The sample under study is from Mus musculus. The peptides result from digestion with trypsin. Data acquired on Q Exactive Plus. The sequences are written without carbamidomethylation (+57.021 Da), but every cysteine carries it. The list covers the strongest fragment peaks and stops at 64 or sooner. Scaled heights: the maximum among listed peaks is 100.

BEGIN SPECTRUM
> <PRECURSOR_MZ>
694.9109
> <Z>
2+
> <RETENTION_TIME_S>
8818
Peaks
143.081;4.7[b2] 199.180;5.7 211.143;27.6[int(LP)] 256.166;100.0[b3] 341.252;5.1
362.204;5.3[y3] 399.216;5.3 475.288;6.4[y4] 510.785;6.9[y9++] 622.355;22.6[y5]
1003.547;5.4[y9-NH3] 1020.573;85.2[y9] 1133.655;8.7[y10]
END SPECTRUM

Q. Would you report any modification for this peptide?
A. Modifications to report: none.

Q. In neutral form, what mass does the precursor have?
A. First m/z − 1.00728, then × 2: 1387.807 Da.

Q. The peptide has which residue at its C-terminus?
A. Lysine, i.e. K.

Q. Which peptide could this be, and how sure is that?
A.
#1 AAILPTSIFLTNK (prob. 99%)